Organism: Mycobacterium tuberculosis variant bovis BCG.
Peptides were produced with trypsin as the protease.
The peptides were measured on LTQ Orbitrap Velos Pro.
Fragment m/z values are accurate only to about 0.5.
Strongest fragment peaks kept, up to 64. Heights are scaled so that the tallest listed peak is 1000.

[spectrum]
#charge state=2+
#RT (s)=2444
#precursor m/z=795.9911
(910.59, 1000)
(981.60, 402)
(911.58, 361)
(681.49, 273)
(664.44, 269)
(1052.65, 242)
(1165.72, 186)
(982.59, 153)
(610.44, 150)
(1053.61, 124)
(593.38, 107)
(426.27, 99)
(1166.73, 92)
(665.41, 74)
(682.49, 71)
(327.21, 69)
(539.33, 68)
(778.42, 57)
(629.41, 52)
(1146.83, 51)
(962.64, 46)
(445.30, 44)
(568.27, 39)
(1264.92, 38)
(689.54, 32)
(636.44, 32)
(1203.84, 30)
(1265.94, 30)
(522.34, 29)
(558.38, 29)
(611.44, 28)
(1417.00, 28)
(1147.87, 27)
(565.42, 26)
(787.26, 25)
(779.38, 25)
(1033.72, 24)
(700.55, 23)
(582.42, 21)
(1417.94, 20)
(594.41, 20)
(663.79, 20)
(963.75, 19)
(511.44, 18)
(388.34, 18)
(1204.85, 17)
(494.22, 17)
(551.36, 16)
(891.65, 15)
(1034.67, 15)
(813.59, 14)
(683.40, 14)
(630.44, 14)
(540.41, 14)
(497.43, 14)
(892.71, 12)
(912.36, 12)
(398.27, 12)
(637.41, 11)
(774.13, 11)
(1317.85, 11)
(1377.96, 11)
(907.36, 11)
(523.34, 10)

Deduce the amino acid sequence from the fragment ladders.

From precursor m/z 795.9911 and charge 2+, the neutral mass comes to 1589.968 Da.

y ladder (C-terminus first), start = water + proton (19.018):
y? 445.30: +426.28 = unidentified residues
y? 558.38: +113.08 = L/I
y? 629.41: +71.03 = A
y? 700.55: +71.14 = A
y? 910.59: +210.04 = possibly L/I + P (order not shown)
y? 981.60: +71.01 = A
y? 1052.65: +71.05 = A
y? 1165.72: +113.07 = L/I
y? 1264.92: +99.20 = V
Gap between the last y ion and the whole peptide (MH+): 326.05 = maybe Y + Y

The b series is read from the N-terminus and starts from a proton (1.007):
b? 327.21: +326.20 = maybe Y + Y
b? 426.27: +99.06 = V
b? 539.33: +113.06 = L/I
b? 610.44: +71.11 = A
b? 681.49: +71.05 = A
b? 778.42: +96.93 = P
b? 891.65: +113.23 = L/I
b? 962.64: +70.99 = A
b? 1033.72: +71.08 = A
b? 1146.83: +113.11 = L/I
b? 1203.84: +57.01 = G
b? 1317.85: +114.01 = maybe N, or G + G
b? 1417.00: +99.15 = V
Going from the last b ion to the whole peptide (MH+ minus water): 155.96 = R

Reading, N- to C-terminus: [326.20]VLAAPLAALG[114.01]VR (unresolved stretches are given as masses). Each L may be isoleucine.

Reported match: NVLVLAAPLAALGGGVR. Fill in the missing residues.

- NVL: calculated 326.195, observed 326.20
- GG: calculated 114.043, observed 114.01
Its calculated mass is 1589.962 Da, and the precursor gives 1589.968.

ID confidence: 0.99
Interpreted peaks: 910.59 y(10), 981.60 y(11), 911.58 y(10)+i, 681.49 b(7), 664.44 b(7)-NH3, 1052.65 y(12), 1165.72 y(13), 982.59 y(11)+i, 610.44 b(6), 1053.61 y(12)+i, 593.38 b(6)-NH3, 426.27 b(4), 1166.73 y(13)+i, 665.41 b(7)-NH3+i, 327.21 b(3), 539.33 b(5), 778.42 b(8), 629.41 y(7), 1146.83 b(12), 962.64 b(10), 445.30 y(5), 1264.92 y(14), 689.54 y(15)²⁺, 1203.84 b(13), 1265.94 y(14)+i, 522.34 b(5)-NH3, 558.38 y(6), 1417.00 b(16), 1147.87 b(12)+i, 779.38 b(8)+i, 1033.72 b(11), 700.55 y(8), 582.42 a(6), 1417.94 b(16)+i, 594.41 b(6)-NH3+i, 963.75 b(10)+i, 1204.85 b(13)+i, 891.65 b(9), 630.44 y(7)+i, 1317.85 b(15), 523.34 b(5)-NH3+i